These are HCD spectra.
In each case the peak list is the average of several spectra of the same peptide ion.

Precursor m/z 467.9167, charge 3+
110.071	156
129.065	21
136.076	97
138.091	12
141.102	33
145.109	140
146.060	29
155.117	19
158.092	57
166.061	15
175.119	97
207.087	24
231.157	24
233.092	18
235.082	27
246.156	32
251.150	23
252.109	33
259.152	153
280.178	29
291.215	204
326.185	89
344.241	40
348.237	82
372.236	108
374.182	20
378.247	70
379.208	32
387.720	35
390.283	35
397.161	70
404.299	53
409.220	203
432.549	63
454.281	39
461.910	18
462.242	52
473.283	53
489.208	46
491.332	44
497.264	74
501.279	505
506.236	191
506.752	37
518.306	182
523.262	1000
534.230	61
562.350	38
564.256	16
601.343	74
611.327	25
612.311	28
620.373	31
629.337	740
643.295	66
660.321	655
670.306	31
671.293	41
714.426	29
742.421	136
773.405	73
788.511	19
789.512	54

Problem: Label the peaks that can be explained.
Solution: 175.12 y1+ +R; 246.16 y2+ +A; 409.22 y3+ +Y; 523.26 y4+ +N; 660.32 y5+ +H; 773.41 y6+ +I; 259.15 b1+ +(itraq4)-N; 372.24 b2+ +I; 501.28 b3+ +E; 629.34 b4+ +Q; 742.42 b5+ +I; 497.26 b7++ +HN; 158.09 y1-NH3+; 506.24 y4-NH3+; 643.30 y5-NH3+; 506.75 y8-H2O++; 611.33 b4-H2O+; 612.31 b4-NH3+; 231.16 a1+; 344.24 a2+; 473.28 a3+; 601.34 a4+; 714.43 a5+; 461.91 parent-H2O+++; 462.24 parent-NH3+++; 251.15 internal-IH; 252.11 internal-HN; 379.21 internal-QIH; 110.07 Imm-H; 136.08 Imm-Y; 145.11 intact tag

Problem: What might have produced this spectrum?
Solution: (itraq4)-NIEQIHNYAR
Certainty: 0.99
Not ruled out: none close

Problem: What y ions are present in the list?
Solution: y1, y2, y3, y4, y5 and y6.